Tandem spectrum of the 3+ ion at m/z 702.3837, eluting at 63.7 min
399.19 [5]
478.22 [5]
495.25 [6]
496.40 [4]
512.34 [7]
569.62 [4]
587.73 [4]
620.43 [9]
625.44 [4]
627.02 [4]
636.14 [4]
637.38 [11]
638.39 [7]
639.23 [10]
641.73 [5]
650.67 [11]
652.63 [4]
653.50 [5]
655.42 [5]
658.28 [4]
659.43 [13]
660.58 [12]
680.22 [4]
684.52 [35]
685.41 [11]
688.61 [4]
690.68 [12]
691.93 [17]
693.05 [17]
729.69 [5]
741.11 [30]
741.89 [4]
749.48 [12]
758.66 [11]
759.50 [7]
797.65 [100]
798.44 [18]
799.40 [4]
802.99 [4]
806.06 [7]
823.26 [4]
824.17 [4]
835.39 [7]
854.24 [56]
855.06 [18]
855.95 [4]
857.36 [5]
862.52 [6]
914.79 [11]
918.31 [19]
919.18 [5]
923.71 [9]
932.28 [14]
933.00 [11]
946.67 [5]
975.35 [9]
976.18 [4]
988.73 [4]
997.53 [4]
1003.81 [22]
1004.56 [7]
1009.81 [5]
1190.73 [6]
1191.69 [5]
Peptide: VGNQILIQTFRPDYAEIK
Certainty: confident
Mods: none
Molecular formula: C96H153N25O28
Monoisotopic mass: 2104.1317 Da
Matched intensity: 48%
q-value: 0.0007
Source protein: 1,4-alpha-glucan branching enzyme (SAMN02745229_00033, A0A1M5PM82)
Position in protein: 34-51
Protein's organism: Butyrivibrio fibrisolvens
Observed mass: 2104.129 Da
Residues the ladder does not order: I7-Q8, T9-R11, P12-E16, I17-K18
Identified fragments: 399.19 = b4, 495.25 = b5-NH3, 512.34 = b5, 620.43 = y10++, 625.44 = b6, 650.67 = y16+++, 684.52 = y11++ or b12++, 741.11 = y12++, 797.65 = y13++, 835.39 = y7, 854.24 = y14++, 918.31 = y15++, 923.71 = b16++, 975.35 = y16++, 1003.81 = y17++

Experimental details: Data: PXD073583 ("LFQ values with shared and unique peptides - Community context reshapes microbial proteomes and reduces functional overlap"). Conditions of this sample: medium: YCFA medium. The digesting enzyme was trypsin. The peptide ions were fragmented by CID. Fragment tolerance: 0.5 m/z.